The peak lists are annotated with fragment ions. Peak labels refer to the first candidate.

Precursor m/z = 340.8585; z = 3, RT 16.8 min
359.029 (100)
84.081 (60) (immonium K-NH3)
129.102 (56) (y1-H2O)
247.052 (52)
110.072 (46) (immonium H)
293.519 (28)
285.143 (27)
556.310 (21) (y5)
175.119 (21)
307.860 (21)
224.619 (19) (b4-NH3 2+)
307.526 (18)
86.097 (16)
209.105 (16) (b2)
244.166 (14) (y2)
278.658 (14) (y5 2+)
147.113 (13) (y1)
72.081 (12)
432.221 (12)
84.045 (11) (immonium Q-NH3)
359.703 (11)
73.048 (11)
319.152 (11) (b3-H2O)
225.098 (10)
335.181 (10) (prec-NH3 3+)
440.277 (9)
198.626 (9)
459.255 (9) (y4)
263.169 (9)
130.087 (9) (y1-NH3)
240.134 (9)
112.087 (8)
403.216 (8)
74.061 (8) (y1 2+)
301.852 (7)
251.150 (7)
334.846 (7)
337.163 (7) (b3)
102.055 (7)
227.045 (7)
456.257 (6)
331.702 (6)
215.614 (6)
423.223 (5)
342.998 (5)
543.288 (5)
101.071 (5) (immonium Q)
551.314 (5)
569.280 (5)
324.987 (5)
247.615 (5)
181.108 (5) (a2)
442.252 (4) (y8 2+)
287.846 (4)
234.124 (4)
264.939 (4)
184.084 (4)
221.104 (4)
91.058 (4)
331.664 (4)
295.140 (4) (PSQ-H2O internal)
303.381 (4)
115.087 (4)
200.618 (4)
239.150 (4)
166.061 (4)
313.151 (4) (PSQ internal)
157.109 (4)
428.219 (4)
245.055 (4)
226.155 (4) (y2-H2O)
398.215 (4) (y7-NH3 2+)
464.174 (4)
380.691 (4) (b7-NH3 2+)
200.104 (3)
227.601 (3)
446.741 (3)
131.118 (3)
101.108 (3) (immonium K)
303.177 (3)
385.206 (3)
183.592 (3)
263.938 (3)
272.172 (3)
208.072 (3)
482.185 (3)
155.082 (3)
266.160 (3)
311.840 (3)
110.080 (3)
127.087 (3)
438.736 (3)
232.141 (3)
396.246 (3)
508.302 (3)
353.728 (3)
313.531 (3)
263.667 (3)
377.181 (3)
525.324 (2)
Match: HAQKPSQPK
How sure: 0.99
Modifications: none | Calculated monoisotopic mass: 1019.5512 Da | Error: +2.4 ppm | Share of listed intensity explained: 37% | Bonds covered: 7 of 8 | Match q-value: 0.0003 | Species: Homo sapiens

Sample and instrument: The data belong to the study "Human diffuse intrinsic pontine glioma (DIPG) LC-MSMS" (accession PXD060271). Organism: Homo sapiens. The digest was prepared with trypsin. The instrument was Q Exactive HF, and the fragmentation method was HCD.